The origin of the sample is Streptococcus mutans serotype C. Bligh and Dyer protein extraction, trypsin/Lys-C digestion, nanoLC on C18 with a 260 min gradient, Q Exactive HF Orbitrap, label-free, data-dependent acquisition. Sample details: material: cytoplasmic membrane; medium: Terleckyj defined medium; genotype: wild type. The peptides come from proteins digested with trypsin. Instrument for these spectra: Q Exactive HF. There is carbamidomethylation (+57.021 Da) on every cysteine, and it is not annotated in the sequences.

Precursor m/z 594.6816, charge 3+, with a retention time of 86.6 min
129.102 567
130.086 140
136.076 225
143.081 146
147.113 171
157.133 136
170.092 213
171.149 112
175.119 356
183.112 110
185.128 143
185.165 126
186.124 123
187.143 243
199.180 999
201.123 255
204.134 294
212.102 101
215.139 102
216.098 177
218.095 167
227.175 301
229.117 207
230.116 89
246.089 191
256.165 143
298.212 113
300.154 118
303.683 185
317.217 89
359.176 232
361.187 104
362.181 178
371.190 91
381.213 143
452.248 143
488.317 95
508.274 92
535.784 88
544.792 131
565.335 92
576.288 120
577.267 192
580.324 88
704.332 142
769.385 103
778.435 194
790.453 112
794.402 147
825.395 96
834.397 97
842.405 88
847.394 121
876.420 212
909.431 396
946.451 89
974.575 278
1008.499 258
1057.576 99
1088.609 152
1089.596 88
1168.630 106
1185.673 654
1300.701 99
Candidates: {"LIAALDPNGFRPLSIGK": "confident, 99%"}
Mods: none
Theoretical neutral mass: 1781.0200 Da
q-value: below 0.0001
Source protein: Amidophosphoribosyltransferase (purF, A0AAX1K2K2)
Protein positions: 179-195
Measured neutral mass: 1781.023 Da
Order taken from the database: A4-L5, G9-R11, P12-S14
Assigned peaks:
129.102 567 y1-H2O
130.086 140 y1-NH3
136.076 225 unknown
143.081 146 unknown
147.113 171 y1
157.133 136 unknown
170.092 213 unknown
171.149 112 unknown
175.119 356 unknown
183.112 110 unknown
185.128 143 unknown
185.165 126 unknown
186.124 123 y2-H2O
187.143 243 unknown
199.180 999 a2
201.123 255 unknown
204.134 294 y2
212.102 101 unknown
215.139 102 unknown
216.098 177 unknown
218.095 167 unknown
227.175 301 b2
229.117 207 unknown
230.116 89 unknown
246.089 191 unknown
256.165 143 int IAA
298.212 113 b3
300.154 118 int ALD
303.683 185 unknown
317.217 89 y3
359.176 232 unknown
361.187 104 unknown
362.181 178 unknown
371.190 91 int AALD
381.213 143 unknown
452.248 143 unknown
488.317 95 unknown
508.274 92 unknown
535.784 88 unknown
544.792 131 unknown
565.335 92 unknown
576.288 120 unknown
577.267 192 unknown
580.324 88 unknown
704.332 142 unknown
769.385 103 unknown
778.435 194 y15++
790.453 112 b8-H2O
794.402 147 unknown
825.395 96 unknown
834.397 97 unknown
842.405 88 unknown
847.394 121 unknown
876.420 212 unknown
909.431 396 unknown
946.451 89 unknown
974.575 278 y9
1008.499 258 unknown
1057.576 99 unknown
1088.609 152 y10
1089.596 88 unknown
1168.630 106 b11
1185.673 654 y11
1300.701 99 y12
Probably co-isolated: NMISTQVVDNDLASFK, 3+, precursor 594.63. Ions: b2 246.089, b3 359.176, y3 381.213, y4 452.248, y5 565.335, y7 794.402, y8 909.431, y9 1008.499